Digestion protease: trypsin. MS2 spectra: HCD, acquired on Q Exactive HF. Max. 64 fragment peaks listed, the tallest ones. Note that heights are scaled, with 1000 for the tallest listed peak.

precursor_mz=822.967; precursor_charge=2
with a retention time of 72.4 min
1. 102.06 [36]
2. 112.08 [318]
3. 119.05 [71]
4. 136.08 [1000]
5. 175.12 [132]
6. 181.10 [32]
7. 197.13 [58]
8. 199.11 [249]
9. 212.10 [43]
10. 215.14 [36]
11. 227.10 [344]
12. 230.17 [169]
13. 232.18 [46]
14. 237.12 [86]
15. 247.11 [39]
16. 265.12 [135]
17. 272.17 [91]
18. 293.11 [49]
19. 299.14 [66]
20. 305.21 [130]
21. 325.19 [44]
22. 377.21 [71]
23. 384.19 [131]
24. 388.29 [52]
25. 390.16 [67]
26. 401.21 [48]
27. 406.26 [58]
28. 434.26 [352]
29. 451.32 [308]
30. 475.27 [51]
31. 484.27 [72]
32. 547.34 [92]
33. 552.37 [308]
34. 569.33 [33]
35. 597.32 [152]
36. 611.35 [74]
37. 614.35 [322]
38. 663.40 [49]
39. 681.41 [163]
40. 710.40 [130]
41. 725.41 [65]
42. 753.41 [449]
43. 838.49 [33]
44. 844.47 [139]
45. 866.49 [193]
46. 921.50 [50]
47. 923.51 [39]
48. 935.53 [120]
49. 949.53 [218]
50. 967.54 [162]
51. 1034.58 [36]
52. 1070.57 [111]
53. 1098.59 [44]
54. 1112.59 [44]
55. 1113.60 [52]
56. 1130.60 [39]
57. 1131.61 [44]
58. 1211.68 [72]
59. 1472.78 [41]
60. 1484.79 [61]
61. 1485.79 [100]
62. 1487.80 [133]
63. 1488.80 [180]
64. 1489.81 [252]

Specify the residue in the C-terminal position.
That is arginine (R).

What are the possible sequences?
- (tmtpro)-ELYPNLPLPER [0.99]

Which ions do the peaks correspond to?
136.08 -> immonium Y, 434.26 -> b1, 175.12 -> y1, 384.19 -> y3-NH3, 305.21 -> intact tag, 710.40 -> b3, 935.53 -> y8, 547.34 -> b2, 611.35 -> y5, 1211.68 -> y10, 406.26 -> a1, 921.50 -> b5, 401.21 -> y3, 1098.59 -> y9, 325.19 -> PNL internal, 1034.58 -> b6, 102.06 -> immonium E

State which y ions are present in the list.
y1, y3, y5, y8, y9 and y10.

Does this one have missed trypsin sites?
No.

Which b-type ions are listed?
b1, b2, b3, b5 and b6.

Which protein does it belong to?
At5g19440 (At5g19440, Q29Q34), residues 269 to 279; the same sequence is also encoded elsewhere (other genes: 2).